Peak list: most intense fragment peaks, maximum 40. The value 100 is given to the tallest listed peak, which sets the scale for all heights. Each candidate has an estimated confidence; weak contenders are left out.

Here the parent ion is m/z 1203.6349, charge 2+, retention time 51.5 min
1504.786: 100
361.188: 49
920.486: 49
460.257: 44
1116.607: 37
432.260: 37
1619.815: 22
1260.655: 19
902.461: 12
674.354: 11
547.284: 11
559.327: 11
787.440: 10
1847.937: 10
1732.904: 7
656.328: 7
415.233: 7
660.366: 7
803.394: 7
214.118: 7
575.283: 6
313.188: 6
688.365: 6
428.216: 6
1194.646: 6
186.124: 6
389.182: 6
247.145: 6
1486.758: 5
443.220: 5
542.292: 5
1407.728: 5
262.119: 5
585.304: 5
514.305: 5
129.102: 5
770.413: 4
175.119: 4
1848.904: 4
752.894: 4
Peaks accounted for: 175.119 y(1) | 186.124 NV-28 internal | 214.118 NV internal | 247.145 b(2) | 262.119 FN internal | 313.188 NVV internal | 361.188 b(3) | 389.182 PFGS internal | 415.233 y(4)-17 | 428.216 NVVD internal | 432.260 y(4) | 460.257 b(4) | 542.292 b(5)-17 | 547.284 y(5) | 559.327 b(5) | 585.304 PFGSPV internal | 660.366 y(6) | 674.354 b(6) | 752.894 y(14)^2 | 770.413 b(7)-17 | 787.440 b(7) | 902.461 b(8) | 920.486 y(8) | 1116.607 y(10) | 1260.655 y(12) | 1407.728 y(13) | 1486.758 b(14) | 1504.786 y(14) | 1619.815 y(15) | 1732.904 y(16) | 1847.937 y(17)
Potential peptides: {"VFNVVDLDPFGSPVPYLDSGIR": "90%"}
Modified residues: none
Mass error: +11.9 ppm
Explained intensity: 91%
Bonds covered: 15 of 21
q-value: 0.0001
From protein: tRNA (guanine(26)-N(2))-dimethyltransferase (trm1, P0CW65)
Protein positions: 124-145
Observed mass: 2405.255 Da

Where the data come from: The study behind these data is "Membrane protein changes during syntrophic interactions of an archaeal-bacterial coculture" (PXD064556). The study's record names Nitratidesulfovibrio vulgaris str. Hildenborough and Methanococcus maripaludis S2. Conditions of this sample: treatment: monoculture; material: whole cells; medium: CCMA medium, anaerobic, 37 °C; time: stationary phase. The enzyme used for digestion was trypsin. The mass spectrometer used was Orbitrap Exploris 480, with HCD as the fragmentation method.